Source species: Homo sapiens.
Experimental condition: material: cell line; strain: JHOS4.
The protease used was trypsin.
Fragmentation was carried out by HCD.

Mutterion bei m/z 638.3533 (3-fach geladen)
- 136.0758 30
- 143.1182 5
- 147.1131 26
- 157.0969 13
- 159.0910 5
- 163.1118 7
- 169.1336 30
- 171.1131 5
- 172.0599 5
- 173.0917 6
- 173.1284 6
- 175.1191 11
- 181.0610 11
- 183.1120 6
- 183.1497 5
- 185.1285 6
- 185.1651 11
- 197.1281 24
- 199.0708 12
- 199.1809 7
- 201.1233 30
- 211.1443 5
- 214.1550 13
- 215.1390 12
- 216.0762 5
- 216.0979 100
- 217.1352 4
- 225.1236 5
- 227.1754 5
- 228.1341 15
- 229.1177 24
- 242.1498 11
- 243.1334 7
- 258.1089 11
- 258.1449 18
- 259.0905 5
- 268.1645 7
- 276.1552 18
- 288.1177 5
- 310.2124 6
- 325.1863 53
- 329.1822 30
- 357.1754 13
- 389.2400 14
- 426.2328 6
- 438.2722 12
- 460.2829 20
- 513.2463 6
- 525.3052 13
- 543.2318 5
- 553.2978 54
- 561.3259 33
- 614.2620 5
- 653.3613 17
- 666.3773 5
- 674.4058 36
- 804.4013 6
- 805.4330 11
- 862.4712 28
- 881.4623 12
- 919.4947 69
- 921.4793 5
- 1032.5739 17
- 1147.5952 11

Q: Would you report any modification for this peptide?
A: No reportable modification.

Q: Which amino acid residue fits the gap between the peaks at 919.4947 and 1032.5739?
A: The spacing of 113.0792 matches leucine or isoleucine (L/I), whose residue mass is 113.0841.

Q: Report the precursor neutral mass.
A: 1912.038 Da, obtained as 3 × (m/z − 1.00728).

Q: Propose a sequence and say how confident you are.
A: SQLPVQLDLGGMLTALEK
Match probability: 99%
Also possible: nothing close

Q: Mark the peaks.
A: 216.0979 (b2) | 919.4947 (y9) | 553.2978 (internal PVQLD) | 325.1863 (internal PVQ) | 674.4058 (y6) | 561.3259 (y5) | 201.1233 (internal LD-28) | 329.1822 (b3) | 169.1336 (internal PV-28) | 862.4712 (y8) | 147.1131 (y1) | 229.1177 (internal LD) | 197.1281 (internal PV) | 460.2829 (y4) | 276.1552 (y2) | 258.1449 (y2-18) | 1032.5739 (y10) | 653.3613 (b6) | 228.1341 (internal VQ) | 389.2400 (y3) | 357.1754 (internal QLD) | 525.3052 (b5) | 214.1550 (internal QL-28) | 438.2722 (internal QLPV) | 199.0708 (b2-17) | 881.4623 (b8) | 215.1390 (internal LT) | 242.1498 (internal QL) | 1147.5952 (y11) | 243.1334 (internal LE) | 426.2328 (b4) | 185.1285 (internal AL) | 310.2124 (internal LPV) | 173.0917 (internal TA) | 143.1182 (internal LG-28) | 183.1497 (internal LP-28) | 171.1131 (internal LG) | 666.3773 (internal PVQLDL) | 211.1443 (internal LP) | 225.1236 (internal LE-18)

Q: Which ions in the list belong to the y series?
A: y1, y2, y3, y4, y5, y6, y8, y9, y10 and y11.

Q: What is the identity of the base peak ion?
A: The peak at m/z 216.0979 belongs to b2, i.e. the first 2 residues (SQ), charge 1+.

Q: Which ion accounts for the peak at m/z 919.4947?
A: The ion y9 accounts for m/z 919.4947: the last 9 residues (GGMLTALEK), charge 1+.